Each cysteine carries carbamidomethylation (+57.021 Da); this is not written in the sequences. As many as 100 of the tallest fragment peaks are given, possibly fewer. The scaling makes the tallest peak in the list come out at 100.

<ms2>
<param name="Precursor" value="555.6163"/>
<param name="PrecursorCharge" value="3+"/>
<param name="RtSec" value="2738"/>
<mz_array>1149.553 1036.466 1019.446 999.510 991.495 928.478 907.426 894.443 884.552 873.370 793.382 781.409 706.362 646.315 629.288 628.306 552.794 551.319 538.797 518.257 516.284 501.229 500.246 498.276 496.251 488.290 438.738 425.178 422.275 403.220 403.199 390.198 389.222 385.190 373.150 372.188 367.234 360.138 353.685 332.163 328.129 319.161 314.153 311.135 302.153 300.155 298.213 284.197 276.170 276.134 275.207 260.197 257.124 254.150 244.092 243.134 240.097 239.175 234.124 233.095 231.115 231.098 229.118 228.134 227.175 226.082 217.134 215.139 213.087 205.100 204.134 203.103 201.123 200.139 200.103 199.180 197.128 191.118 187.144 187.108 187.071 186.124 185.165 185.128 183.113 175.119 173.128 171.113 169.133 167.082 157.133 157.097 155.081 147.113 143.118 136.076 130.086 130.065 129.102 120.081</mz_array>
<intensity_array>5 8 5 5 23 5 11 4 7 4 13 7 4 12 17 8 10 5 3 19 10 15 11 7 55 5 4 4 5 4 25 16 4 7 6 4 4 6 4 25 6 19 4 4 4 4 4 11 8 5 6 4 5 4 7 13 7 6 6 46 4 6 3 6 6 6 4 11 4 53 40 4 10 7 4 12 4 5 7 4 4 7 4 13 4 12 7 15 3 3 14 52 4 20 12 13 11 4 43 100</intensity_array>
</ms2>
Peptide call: TMVAILENFQQADGK
Reliability: secure, 99%
Also possible: none found
Modifications: none
Mass error: +1.9 ppm
Intensity explained: 64%
Cleavages seen: 13 of 14
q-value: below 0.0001
Source protein: Serine--tRNA ligase (serS, B6ENN5)
Neutral mass: 1663.827 Da
Order not fixed by the main ion series: T1-M2
Assignments:
| m/z | ion |
|---|---|
| 120.081 | Imm-F |
| 129.102 | y1-H2O |
| 130.086 | y1-NH3 |
| 143.118 | internal VA-CO |
| 147.113 | y1 |
| 157.133 | internal AI-CO |
| 171.113 | internal VA |
| 185.128 | internal AI |
| 186.124 | y2-H2O |
| 187.071 | internal AD |
| 187.108 | y2-NH3 |
| 199.180 | internal IL-CO |
| 200.103 | internal QA |
| 204.134 | y2 |
| 205.100 | a2 |
| 215.139 | internal LE-CO |
| 226.082 | internal EN-H2O |
| 227.175 | internal IL |
| 231.115 | internal MV |
| 233.095 | b2 |
| 243.134 | internal LE |
| 244.092 | internal EN |
| 257.124 | internal QQ |
| 276.134 | internal FQ |
| 284.197 | internal VAI |
| 298.213 | internal AIL |
| 302.153 | internal MVA |
| 314.153 | b3-H2O |
| 319.161 | y3 |
| 332.163 | b3 |
| 372.188 | y4-H2O |
| 385.190 | b4-H2O |
| 390.198 | y4 |
| 403.199 | b4 |
| 488.290 | a5 |
| 498.276 | b5-H2O |
| 500.246 | y5-H2O |
| 501.229 | y5-NH3 |
| 516.284 | b5 |
| 518.257 | y5 |
| 628.306 | y6-H2O |
| 629.288 | y6-NH3 |
| 646.315 | y6 |
| 793.382 | y7 |
| 907.426 | y8 |
| 1019.446 | y9-NH3 |
| 1036.466 | y9 |
| 1149.553 | y10 |

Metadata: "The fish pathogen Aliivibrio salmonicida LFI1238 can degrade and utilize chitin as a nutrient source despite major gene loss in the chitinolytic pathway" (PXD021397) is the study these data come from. The sample is from Aliivibrio salmonicida LFI1238. Sample details: strain: LFI1238; medium: minimal medium with 1% beta-chitin as sole carbon source; time: mid-exponential phase. Digestion: trypsin. The fragmentation method was HCD, and the measurements were made on Q Exactive.